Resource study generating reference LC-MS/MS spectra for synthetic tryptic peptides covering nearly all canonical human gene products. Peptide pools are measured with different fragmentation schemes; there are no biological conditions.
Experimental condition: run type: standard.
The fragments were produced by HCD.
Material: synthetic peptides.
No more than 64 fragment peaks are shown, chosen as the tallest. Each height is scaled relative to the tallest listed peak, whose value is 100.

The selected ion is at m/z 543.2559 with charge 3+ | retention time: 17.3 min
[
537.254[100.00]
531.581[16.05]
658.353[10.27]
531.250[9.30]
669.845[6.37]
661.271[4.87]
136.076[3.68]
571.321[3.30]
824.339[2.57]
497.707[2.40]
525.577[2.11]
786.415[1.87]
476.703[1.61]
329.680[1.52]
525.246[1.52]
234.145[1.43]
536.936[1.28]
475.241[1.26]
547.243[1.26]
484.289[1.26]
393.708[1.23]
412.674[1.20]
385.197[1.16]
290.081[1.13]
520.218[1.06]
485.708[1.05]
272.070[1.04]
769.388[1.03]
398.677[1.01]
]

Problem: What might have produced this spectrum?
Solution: EC[Carbamidomethyl]GKGFYQSSIHSK
Confidence: near certain, 99%

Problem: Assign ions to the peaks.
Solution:
p-H2O³⁺	537.254
y6	658.353
y12²⁺	669.845
b6-H2O	661.271
immonium Y	136.076
y5	571.321
b7-H2O	824.339
y7	786.415
b8-H2O²⁺	476.703
y6²⁺	329.680
y2	234.145
y8²⁺	475.241
y4	484.289
y7²⁺	393.708
b7-H2O²⁺	412.674
y7-NH3²⁺	385.197
b2	290.081
b9-H2O²⁺	520.218
b8²⁺	485.708
b2-H2O	272.070
y7-NH3	769.388

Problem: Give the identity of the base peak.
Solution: m/z 537.254 is p-H2O³⁺: the whole peptide after loss of water.

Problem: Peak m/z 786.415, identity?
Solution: mz=786.415; ion=y7; description=the last 7 residues (QSSIHSK), charge 1+

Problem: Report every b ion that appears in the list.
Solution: b2 and b8.

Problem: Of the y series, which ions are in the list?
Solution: y2, y4, y5, y6, y7, y8 and y12.